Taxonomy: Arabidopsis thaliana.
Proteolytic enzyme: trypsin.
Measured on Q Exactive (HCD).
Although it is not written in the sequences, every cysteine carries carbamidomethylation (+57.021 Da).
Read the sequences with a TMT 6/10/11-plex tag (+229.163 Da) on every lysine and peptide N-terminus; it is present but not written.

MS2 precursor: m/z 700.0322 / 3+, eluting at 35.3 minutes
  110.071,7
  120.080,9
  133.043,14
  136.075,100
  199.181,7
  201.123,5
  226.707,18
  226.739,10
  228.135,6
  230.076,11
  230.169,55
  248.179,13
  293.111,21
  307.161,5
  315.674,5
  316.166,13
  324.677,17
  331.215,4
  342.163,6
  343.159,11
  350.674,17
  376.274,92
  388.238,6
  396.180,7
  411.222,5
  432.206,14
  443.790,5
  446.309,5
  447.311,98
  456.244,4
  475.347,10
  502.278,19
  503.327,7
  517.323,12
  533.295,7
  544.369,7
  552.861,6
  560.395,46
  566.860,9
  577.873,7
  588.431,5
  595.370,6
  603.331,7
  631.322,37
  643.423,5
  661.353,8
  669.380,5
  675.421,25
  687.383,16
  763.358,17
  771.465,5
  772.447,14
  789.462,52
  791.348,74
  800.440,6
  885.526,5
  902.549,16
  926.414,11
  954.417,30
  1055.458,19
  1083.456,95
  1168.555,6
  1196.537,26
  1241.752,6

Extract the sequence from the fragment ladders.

From precursor m/z 700.0322 and charge 3+, the neutral mass comes to 2097.075 Da.

y ladder from the C-terminus, baseline water + proton = 19.018:
y1 376.274: +357.256 = K(+229.16)
y2 447.311: +71.037 = A
y3 560.395: +113.084 = L/I
y4 675.421: +115.026 = D
y5 789.462: +114.041 = N
y6 902.549: +113.087 = L/I
Subtracting the last y ion from MH+: 1195.53 = residues not identified by this step

b series | from N-terminus | start H+ (1.007):
b1 331.215: +330.208 = T with the terminal +229.16
b2 388.238: +57.023 = G
b3 502.278: +114.040 = N
b4 631.322: +129.044 = E
b5 791.348: +160.026 = C(+57.02)
b6 954.417: +163.069 = Y
b7 1083.456: +129.039 = E
b8 1196.537: +113.081 = L/I

Answer: the peptide is TGNECYELLNDLAK, with calculated mass 2097.082 Da. The steps do not tell L from I, so the letters chosen there are not shown by the ladders.

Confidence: 99%
What each peak is:
376.274 → y1
447.311 → y2
560.395 → y3
675.421 → y4
789.462 → y5
902.549 → y6
331.215 → b1
388.238 → b2
502.278 → b3
631.322 → b4
791.348 → b5
954.417 → b6
1083.456 → b7
1196.537 → b8
885.526 → y6-NH3
603.331 → a4
763.358 → a5
926.414 → a6
1055.458 → a7
1168.555 → a8
228.135 → int. LN
230.076 → int. ND
293.111 → int. YE
343.159 → int. LND
456.244 → int. LLND
133.043 → immonium C(cam)
136.075 → immonium Y
230.169 → whole tag